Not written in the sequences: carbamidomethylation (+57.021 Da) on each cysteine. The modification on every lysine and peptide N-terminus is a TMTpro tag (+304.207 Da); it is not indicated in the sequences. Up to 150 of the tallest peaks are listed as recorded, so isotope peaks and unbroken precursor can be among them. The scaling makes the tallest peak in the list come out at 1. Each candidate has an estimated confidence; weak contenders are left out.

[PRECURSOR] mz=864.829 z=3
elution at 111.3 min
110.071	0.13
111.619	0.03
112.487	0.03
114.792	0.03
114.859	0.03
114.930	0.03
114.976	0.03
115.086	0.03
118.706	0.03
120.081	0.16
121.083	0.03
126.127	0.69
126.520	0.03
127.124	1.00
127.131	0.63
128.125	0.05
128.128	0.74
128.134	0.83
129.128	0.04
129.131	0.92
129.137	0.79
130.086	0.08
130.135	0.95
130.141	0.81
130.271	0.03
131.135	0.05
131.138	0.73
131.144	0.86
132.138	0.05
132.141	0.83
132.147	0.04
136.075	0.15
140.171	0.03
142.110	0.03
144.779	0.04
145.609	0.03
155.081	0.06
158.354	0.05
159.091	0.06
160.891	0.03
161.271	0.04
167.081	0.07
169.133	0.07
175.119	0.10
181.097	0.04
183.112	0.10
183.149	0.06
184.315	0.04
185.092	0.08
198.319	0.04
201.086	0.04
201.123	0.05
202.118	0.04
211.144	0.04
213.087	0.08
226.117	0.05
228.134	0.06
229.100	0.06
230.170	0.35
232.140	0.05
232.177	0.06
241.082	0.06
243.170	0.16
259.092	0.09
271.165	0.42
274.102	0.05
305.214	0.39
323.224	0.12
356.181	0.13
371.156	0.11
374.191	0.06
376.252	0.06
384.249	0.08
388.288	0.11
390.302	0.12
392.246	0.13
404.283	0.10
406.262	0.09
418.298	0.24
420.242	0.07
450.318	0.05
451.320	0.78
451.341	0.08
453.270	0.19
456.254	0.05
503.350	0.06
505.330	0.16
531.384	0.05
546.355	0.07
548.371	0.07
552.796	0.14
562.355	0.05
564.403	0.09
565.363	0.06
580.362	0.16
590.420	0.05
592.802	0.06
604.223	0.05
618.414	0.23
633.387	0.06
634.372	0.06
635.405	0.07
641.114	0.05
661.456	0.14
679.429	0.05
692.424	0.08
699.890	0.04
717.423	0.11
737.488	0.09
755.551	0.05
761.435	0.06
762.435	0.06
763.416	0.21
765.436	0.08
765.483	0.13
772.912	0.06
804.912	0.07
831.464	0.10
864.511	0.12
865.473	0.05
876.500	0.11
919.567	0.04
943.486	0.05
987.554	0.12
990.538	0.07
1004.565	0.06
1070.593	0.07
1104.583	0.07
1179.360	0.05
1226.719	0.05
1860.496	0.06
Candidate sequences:
1. DITEINNLTAEAIQTPLK, 99%
Mods: only the fixed ones
Elemental formula: C102[13C]14H196N24[15N]4O37
Share of listed intensity explained: 61%
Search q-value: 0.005
Source protein: Borealin (Cdca8, Q8BHX3)
Protein positions: 92-109
Measured neutral mass: 2591.465 Da
Residues whose order the peaks leave open: I2-T3, L8-T15
Peak identities:
mz,ion
451.32,y1
564.40,y2
661.46,y3
420.24,b1
634.37,b3
763.42,b4
876.50,b5
990.54,b6
1104.58,b7
392.25,a1
505.33,a2
305.21,cleaved tag
126.13,tag reporter
127.12,tag reporter
127.13,tag reporter
128.13,tag reporter
128.13,tag reporter
128.13,tag reporter
129.13,tag reporter
129.13,tag reporter
129.14,tag reporter
130.14,tag reporter
130.14,tag reporter
131.14,tag reporter
131.14,tag reporter
131.14,tag reporter
132.14,tag reporter
132.14,tag reporter
132.15,tag reporter

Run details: Organism of origin: Mus musculus. Experimental condition: material: chondrocytes; extract: total protein (unenriched); fraction: 05. Protease: trypsin. Acquisition instrument: Orbitrap Fusion Lumos.